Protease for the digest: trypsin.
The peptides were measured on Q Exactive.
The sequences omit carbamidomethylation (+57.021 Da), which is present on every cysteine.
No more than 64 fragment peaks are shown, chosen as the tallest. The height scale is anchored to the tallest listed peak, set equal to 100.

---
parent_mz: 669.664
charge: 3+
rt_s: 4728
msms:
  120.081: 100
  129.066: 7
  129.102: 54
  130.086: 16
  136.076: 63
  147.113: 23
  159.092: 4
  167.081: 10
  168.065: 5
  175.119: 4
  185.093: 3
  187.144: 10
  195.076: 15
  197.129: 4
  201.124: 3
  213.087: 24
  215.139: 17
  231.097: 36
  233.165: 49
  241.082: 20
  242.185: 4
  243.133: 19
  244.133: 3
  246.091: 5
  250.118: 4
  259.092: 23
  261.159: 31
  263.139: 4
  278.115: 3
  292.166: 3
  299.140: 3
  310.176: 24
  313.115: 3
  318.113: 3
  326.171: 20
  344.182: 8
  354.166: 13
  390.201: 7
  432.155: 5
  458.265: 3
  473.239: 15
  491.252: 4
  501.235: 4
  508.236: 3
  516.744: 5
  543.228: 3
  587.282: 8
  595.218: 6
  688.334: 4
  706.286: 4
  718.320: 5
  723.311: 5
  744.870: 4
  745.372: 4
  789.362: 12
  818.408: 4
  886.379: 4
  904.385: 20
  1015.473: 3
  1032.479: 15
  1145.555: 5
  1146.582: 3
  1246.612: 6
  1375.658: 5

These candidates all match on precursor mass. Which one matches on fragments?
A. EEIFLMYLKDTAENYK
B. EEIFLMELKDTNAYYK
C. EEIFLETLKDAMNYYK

Answer: C, EEIFLETLKDAMNYYK.

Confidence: 99%
Ion assignments:
  147.113 y1
  310.176 y2
  473.239 y3
  587.282 y4
  718.320 y5
  789.362 y6
  904.385 y7
  1032.479 y8
  516.744 y8 2+
  1145.555 y9
  1246.612 y10
  1375.658 y11
  688.334 y11 2+
  744.870 y12 2+
  818.408 y13 2+
  259.092 b2
  129.102 y1-H2O
  130.086 y1-NH3
  292.166 y2-H2O
  886.379 y7-H2O
  508.236 y8-NH3 2+
  241.082 b2-H2O
  354.166 b3-H2O
  501.235 b4-H2O
  231.097 a2
  344.182 a3
  187.144 TL-CO internal
  197.129 TL-H2O internal
  215.139 TL internal
  233.165 IF-CO internal
  242.185 LK internal
  243.133 EI internal
  246.091 MN internal
  250.118 NY-CO internal
  261.159 IF internal
  278.115 NY internal
  318.113 DAM internal
  390.201 EIF internal
  432.155 DAMN internal
  491.252 FLET internal
  120.081 imm. F
  136.076 imm. Y
  745.372 y12 2+ M+1